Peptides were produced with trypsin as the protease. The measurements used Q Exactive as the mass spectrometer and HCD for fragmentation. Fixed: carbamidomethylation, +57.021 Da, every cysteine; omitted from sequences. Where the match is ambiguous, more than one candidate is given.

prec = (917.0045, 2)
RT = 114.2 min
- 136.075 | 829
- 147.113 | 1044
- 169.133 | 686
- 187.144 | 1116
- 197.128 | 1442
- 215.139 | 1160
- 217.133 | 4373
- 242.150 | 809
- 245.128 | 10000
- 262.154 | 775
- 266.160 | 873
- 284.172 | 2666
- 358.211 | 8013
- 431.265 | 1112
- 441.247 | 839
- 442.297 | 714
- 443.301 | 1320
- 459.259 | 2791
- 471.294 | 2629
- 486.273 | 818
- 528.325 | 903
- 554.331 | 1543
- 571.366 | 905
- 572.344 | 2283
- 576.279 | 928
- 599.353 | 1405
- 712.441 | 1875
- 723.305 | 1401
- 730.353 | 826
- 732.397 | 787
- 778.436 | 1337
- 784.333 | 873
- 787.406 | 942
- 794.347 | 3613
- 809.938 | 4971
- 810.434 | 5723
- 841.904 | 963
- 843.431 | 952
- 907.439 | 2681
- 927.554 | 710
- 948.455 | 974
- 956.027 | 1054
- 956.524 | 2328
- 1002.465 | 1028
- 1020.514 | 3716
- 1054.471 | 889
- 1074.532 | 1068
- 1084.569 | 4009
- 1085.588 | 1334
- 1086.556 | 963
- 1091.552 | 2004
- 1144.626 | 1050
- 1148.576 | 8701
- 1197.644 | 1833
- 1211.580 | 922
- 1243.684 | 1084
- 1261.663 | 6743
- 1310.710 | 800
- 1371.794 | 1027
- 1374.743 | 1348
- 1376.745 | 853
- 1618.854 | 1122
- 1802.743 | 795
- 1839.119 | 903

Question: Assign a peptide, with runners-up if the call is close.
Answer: LTPFILGALIAM[Oxidation]YEHK (almost certain, 99%)

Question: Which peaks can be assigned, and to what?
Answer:
| m/z | ion |
|---|---|
| 245.128 | internal PF |
| 1148.576 | y10 |
| 358.211 | internal PFI |
| 1261.663 | y11 |
| 810.434 | y14^2 13C |
| 809.938 | y14^2 |
| 217.133 | internal PF-28 |
| 1020.514 | y8 |
| 794.347 | y6 |
| 459.259 | b4 |
| 907.439 | y7 |
| 284.172 | y2 |
| 471.294 | internal PFIL |
| 956.524 | y8-64 |
| 572.344 | b5 |
| 1091.552 | y9 |
| 554.331 | b5-18 |
| 197.128 | b2-18 |
| 599.353 | internal PFILGA |
| 723.305 | y5 |
| 1374.743 | y12 |
| 215.139 | b2 |
| 1618.854 | y14 |
| 187.144 | a2 |
| 431.265 | a4 |
| 1074.532 | y9-17 |
| 147.113 | y1 |
| 843.431 | y7-64 |
| 576.279 | y4 |
| 266.160 | y2-18 |
| 441.247 | b4-18 |
| 136.075 | imm Y |
| 730.353 | y6-64 |
| 242.150 | internal LGA |

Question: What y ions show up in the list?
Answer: y1, y2, y4, y5, y6, y7, y8, y9, y10, y11, y12 and y14.

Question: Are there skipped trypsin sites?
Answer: No, none.

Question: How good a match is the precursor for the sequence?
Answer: By calculation the m/z is 917.0026, which means an error of +2.1 ppm.